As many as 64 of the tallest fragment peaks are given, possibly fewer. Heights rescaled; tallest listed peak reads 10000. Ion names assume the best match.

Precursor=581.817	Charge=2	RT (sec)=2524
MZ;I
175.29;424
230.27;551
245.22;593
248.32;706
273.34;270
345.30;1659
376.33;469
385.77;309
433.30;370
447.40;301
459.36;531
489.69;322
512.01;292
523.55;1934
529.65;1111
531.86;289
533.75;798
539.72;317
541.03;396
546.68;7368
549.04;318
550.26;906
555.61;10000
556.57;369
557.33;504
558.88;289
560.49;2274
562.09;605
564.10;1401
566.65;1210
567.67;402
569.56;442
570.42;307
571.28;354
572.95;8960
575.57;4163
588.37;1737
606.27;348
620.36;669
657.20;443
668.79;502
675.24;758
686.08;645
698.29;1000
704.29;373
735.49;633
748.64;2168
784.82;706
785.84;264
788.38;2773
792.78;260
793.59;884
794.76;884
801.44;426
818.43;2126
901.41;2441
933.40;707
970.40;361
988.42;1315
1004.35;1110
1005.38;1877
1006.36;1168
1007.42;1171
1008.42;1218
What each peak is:
- y1, 175.29
- y5, 575.57
- y6, 704.29
- y7, 818.43
- b1, 345.30
- b2, 459.36
- b3, 588.37
- b4, 675.24
- b5, 788.38
- b6, 901.41
- b7, 988.42
- y5-H2O, 557.33
- y7-NH3, 801.44
- b3-NH3, 571.28
- b4-H2O, 657.20
- b7-H2O, 970.40
- parent-H2O++, 572.95
Putative IDs:
1. (tmt)-DNESLISR, very high, 99%
Calculated monoisotopic mass: 1161.6193 Da
Protein match: Acetylcholinesterase (Ache, P21836)
Measured neutral mass: 1161.619 Da

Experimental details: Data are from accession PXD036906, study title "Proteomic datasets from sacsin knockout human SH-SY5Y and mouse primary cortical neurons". Source species: Mus musculus. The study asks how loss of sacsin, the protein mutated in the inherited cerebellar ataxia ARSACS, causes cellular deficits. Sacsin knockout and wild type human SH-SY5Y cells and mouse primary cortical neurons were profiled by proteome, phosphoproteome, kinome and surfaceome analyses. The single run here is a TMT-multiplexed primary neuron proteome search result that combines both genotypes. Protein digestion was performed with trypsin. Fragmentation by CID. Fragment tolerance: 0.5 m/z.